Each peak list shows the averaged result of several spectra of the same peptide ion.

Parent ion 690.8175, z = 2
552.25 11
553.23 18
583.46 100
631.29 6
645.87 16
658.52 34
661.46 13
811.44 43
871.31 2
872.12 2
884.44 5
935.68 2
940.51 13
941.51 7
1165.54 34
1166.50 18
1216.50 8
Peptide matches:
- QSPQEYGESVEK, highly likely, 90%
Formula: C58H89N15O24 | Backbone bonds with an ion: 3 of 11 | Species: Plasmodium falciparum
Peak assignments:
552.25 11 b(5)-H2O
553.23 18 b(5)-NH3
583.46 100 y(10)²⁺
631.29 6 y(6)-NH3
645.87 16 unknown
658.52 34 unknown
661.46 13 unknown
811.44 43 y(7)
871.31 2 unknown
872.12 2 unknown
884.44 5 unknown
935.68 2 unknown
940.51 13 y(8)
941.51 7 y(8)+i
1165.54 34 y(10)
1166.50 18 y(10)+i
1216.50 8 b(11)-H2O

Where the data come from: Biological source: Plasmodium falciparum. Fragmented using CID. Fragment masses are of low resolution, good to about 0.5 m/z.